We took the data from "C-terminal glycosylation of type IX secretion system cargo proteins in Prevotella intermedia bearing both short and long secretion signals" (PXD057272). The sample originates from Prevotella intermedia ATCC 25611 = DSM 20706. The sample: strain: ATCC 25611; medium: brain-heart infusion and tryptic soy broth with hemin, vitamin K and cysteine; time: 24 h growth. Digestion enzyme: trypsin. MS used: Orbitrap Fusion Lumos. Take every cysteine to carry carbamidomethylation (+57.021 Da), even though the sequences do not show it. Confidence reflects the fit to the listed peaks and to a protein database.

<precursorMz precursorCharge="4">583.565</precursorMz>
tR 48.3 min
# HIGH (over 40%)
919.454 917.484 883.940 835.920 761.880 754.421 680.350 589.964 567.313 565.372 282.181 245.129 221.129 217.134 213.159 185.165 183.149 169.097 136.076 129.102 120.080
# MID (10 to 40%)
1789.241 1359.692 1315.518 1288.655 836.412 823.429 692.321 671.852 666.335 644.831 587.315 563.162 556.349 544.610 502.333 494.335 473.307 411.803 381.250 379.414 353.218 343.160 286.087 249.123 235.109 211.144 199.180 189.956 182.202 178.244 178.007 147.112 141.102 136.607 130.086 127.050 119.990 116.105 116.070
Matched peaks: 147.112 is y1, 502.333 is y5, 754.421 is y7, 917.484 is y8, 587.315 is y10++, 1288.655 is y11, 644.831 is y11++, 1359.692 is y12, 680.350 is y12++, 761.880 is y13++, 883.940 is y15++, 919.454 is y16++, 213.159 is b2, 381.250 is b4, 494.335 is b5, 565.372 is b6, 129.102 is y1-H2O, 130.086 is y1-NH3, 185.165 is a2, 141.102 is int(AP-CO), 169.097 is int(AP), 183.149 is int(PL-CO), 211.144 is int(PL), 217.134 is int(PF-CO), 235.109 is int(YA), 245.129 is int(PF), 282.181 is int(APL), 343.160 is int(DLGG), 353.218 is int(APLA), 120.080 is F immonium, 136.076 is Y immonium
Sequence: LVAPLAPFYADE(me)LYHDLGGKK [85%]
Modified residues: methylation on E12; Monoisotopic mass: 2330.2311 Da; Share of listed intensity explained: 68%; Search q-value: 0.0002; Protein's organism: Prevotella intermedia; Measured neutral mass: 2330.231 Da